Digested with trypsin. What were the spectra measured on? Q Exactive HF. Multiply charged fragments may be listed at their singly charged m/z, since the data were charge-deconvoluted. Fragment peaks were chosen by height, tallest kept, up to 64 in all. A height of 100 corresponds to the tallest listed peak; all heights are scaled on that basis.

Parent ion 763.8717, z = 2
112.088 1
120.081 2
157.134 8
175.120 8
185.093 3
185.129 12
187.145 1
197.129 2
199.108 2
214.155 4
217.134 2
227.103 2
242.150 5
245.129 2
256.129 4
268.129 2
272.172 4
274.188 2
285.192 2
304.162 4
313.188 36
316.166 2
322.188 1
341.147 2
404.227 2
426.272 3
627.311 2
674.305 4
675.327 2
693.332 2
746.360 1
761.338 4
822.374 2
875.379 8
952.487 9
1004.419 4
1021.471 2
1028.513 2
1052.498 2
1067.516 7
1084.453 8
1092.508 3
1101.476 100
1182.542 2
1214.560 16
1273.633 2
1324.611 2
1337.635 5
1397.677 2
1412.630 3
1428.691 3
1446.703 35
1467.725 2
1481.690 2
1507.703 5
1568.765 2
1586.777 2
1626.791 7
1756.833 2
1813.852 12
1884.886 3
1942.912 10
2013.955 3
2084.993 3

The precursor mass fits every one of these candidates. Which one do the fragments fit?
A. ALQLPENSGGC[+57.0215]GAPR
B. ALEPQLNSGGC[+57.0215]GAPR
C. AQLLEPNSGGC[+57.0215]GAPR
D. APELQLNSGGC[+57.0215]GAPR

Best fit: A

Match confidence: 99%
Assigned peaks: 1101.476 = y11, 313.188 = b3, 1214.560 = y12, 185.129 = b2, 875.379 = y9, 175.120 = y1, 157.134 = a2, 1084.453 = y11-NH3, 242.150 = internal LQ, 272.172 = y2, 761.338 = y8, 214.155 = internal LQ-CO, 1004.419 = y10, 674.305 = y7, 426.272 = b4, 1324.611 = y13-H2O, 227.103 = internal PE, 285.192 = a3, 199.108 = internal PE-CO, 341.147 = internal PEN, 112.088 = immonium R-NH3